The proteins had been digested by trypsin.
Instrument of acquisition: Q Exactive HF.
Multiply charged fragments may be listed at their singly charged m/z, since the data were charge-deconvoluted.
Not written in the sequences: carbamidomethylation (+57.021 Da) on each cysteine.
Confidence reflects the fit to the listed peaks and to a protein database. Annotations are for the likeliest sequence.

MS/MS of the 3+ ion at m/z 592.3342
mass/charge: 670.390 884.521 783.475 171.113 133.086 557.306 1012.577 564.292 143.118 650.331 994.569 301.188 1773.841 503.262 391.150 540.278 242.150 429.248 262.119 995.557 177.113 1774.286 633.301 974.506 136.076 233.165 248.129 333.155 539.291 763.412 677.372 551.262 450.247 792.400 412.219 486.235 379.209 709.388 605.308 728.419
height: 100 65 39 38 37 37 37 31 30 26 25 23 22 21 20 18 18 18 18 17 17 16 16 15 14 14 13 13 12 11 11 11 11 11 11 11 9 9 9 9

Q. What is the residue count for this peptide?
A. Length: 16 residues.

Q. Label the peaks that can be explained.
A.
| m/z | ion |
|---|---|
| 301.188 | y3 +GPK |
| 429.248 | y4 +Q |
| 557.306 | y5 +Q |
| 670.390 | y6 +L |
| 783.475 | y7 +L |
| 884.521 | y8 +T |
| 1012.577 | y9 +Q |
| 171.113 | b2 +VA |
| 242.150 | b3 +A |
| 503.262 | b5 +FN |
| 650.331 | b6 +F |
| 763.412 | b7 +L |
| 412.219 | y4-NH3 |
| 540.278 | y5-NH3 |
| 994.569 | y9-H2O |
| 995.557 | y9-NH3 |
| 486.235 | b5-NH3 |
| 633.301 | b6-NH3 |
| 974.506 | b9-H2O |
| 143.118 | a2 |
| 262.119 | internal FN |
| 333.155 | internal AFN |

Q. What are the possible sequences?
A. VAAFNFLQTLLQQGPK (prob. 0.99)

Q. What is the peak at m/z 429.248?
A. The m/z 429.248 peak is y4, meaning the last 4 residues (QGPK), charge 1+.

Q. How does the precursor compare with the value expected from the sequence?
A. m/z calculated: 592.3332. Resulting error: +1.7 ppm.

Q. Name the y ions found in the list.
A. y3, y4, y5, y6, y7, y8 and y9.

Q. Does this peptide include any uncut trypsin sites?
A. Missed cleavages: none.